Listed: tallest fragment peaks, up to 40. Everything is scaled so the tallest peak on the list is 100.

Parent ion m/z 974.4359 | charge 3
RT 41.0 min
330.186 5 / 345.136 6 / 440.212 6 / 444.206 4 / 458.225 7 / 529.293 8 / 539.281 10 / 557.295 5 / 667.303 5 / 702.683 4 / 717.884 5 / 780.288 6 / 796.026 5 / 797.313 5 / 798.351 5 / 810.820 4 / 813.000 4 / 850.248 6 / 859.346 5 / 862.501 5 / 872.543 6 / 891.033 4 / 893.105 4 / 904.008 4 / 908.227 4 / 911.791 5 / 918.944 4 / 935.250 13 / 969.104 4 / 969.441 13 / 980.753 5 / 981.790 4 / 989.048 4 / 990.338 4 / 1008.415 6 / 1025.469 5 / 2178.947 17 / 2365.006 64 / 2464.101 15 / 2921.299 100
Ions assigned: 440.212 is b4-H2O, 458.225 is b4, 539.281 is b5-H2O, 557.295 is b5, 1025.469 is b9-H2O, 2178.947 is y19, 2365.006 is y20, 2464.101 is y21, 2921.299 is precursor
Assignment: LDQTVWDNADAVFDPTDEDEAGRWR (prob. 60%); else other (prob. 40%)
Measured neutral mass: 2920.286 Da

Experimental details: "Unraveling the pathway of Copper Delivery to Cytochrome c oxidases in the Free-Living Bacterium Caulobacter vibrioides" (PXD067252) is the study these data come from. Organism(s): Caulobacter vibrioides NA1000. Sample details: strain: NA1000; material: whole cells. Protease used: trypsin. Run on timsTOF Pro.